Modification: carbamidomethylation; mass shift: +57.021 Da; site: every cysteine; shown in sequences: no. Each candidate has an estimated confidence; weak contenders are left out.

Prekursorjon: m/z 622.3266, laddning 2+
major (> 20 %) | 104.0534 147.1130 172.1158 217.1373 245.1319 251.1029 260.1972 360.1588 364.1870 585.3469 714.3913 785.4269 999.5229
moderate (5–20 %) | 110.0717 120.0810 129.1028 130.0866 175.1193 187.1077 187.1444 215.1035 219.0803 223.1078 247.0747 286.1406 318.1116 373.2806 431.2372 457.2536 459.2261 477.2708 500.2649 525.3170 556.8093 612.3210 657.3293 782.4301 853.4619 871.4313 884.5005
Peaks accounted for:
104.0534 immonium M
129.1028 y1-H2O
130.0866 y1-NH3
147.1130 y1
187.1077 int DV-CO
215.1035 int DV
217.1373 a2
245.1319 b2
286.1406 int DVA
360.1588 b3
459.2261 b4
500.2649 y9 2+
556.8093 y10 2+
585.3469 y5
714.3913 y6
785.4269 y7
884.5005 y8
999.5229 y9
Candidate peptides:
#1 MIDVAEPGQRK (confident, 99%)
Modified residues: none
Elemental formula: C52H90N16O17S
Precursor mass error: -0.3 ppm
Matched intensity: 58%
Cleavages seen: 7 of 10
From protein: Pumilio homolog 1 (PUM1, Q14671)
Organism: Homo sapiens
Residues whose order the peaks leave open: P7-R10
Apparently also in the isolation window: DMAAAGLHSNVR, 2+, precursor 621.30. Ions: y1 175.1193, b2 247.0747, b3 318.1116, y5 612.3210, y7 782.4301, y8 853.4619

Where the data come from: Organism(s): Homo sapiens. Conditions of this sample: material: cells; extract: HLA class I bound peptides (immunoprecipitation); fraction: SCX fraction 2. These are HCD spectra.